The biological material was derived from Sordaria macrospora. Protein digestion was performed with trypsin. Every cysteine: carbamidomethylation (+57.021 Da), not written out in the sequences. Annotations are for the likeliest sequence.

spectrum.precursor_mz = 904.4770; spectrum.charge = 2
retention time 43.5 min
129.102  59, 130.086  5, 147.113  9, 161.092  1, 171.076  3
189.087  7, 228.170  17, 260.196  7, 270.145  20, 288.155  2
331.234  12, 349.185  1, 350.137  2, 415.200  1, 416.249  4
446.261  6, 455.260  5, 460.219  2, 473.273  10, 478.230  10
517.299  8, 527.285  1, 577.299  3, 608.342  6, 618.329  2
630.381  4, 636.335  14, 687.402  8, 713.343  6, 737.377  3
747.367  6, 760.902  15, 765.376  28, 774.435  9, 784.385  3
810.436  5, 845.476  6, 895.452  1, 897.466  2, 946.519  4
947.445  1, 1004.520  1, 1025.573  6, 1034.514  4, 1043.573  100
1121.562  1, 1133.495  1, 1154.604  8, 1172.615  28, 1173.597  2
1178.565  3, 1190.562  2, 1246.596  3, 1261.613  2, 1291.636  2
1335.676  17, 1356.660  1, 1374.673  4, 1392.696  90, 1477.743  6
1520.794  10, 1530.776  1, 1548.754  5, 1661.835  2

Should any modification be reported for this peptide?
The answer is no.

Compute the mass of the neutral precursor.
The value is 1806.939 Da, the product of (m/z − 1.00728) and 2.

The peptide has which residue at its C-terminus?
K, that is, lysine.

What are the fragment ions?
- y1 +K, 147.113
- y2 +L, 260.196
- y3 +A, 331.234
- y4 +D, 446.261
- y5 +A, 517.299
- y6 +L, 630.381
- y7 +G, 687.402
- y8 +S, 774.435
- y9 +A, 845.476
- y10 +T, 946.519
- y11 +P, 1043.573
- y12 +E, 1172.615
- y13 +Y, 1335.676
- y14 +G, 1392.696
- y15 +K, 1520.794
- y15²⁺, 760.902
- y16²⁺ +V, 810.436
- b2 +ST, 189.087
- b3 +V, 288.155
- b4 +K, 416.249
- b5 +G, 473.273
- b6 +Y, 636.335
- b7 +E, 765.376
- b10 +PTA, 1034.514
- b12 +SG, 1178.565
- b16, 1548.754
- b17 +L, 1661.835
- y1-H2O, 129.102
- y1-NH3, 130.086
- y12-H2O, 1154.604
- b2-H2O, 171.076
- b3-H2O, 270.145
- b5-H2O, 455.260
- b6-H2O, 618.329
- b7-H2O, 747.367
- a2, 161.092
- a6, 608.342
- a7, 737.377
- internal VK, 228.170
- internal KGY, 349.185
- internal GYE, 350.137
- internal KGYE, 478.230
- internal PTASGL, 527.285

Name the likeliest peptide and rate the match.
STVKGYEPTASGLADALK (confidence 0.99)

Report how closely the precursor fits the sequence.
Against the calculated m/z of 904.4754, the error is +1.7 ppm.

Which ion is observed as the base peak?
Identity of m/z 1043.573: y11 - the last 11 residues (PTASGLADALK), charge 1+.

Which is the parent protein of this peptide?
Malate dehydrogenase (SMACR_08400, A0A8S8ZBS2), residues 69 to 86.